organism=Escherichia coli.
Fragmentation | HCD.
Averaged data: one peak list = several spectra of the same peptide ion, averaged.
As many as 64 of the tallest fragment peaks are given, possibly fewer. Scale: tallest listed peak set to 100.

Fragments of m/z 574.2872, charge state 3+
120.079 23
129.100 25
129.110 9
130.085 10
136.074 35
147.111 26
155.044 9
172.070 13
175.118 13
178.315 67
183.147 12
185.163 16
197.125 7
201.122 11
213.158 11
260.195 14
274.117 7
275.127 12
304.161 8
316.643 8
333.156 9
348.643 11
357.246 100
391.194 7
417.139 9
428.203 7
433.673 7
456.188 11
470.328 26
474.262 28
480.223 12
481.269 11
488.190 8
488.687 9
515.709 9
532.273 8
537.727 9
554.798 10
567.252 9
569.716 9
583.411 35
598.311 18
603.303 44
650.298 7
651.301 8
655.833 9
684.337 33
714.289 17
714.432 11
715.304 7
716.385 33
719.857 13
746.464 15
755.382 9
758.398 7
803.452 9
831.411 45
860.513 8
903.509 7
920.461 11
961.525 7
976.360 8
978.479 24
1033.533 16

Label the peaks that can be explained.
147.111 (y1 +K) | 260.195 (y2 +L) | 357.246 (y3 +P) | 470.328 (y4 +L) | 583.411 (y5 +L) | 746.464 (y6 +Y) | 860.513 (y7 +N) | 333.156 (b3 +KGM(ox)) | 480.223 (b4 +F) | 567.252 (b5 +S) | 714.289 (b6 +M(ox)) | 488.190 (b8²⁺ +M(ox)N) | 569.716 (b9²⁺ +Y) | 129.100 (y1-H2O) | 130.085 (y1-NH3) | 275.127 (b5-H2O²⁺) | 650.298 (b6-CH4SO) | 348.643 (b6-H2O²⁺) | 391.194 (NYL internal) | 120.079 (imm. F) | 136.074 (imm. Y) | 488.687 (b8²⁺ iso1)

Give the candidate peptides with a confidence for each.
KGM(ox)FSM(ox)M(ox)NYLLPLK
Chance of being right: 99%

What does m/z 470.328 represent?
The peak at m/z 470.328 is y4: the last 4 residues (LPLK), charge 1+.

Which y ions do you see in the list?
y1, y2, y3, y4, y5, y6 and y7.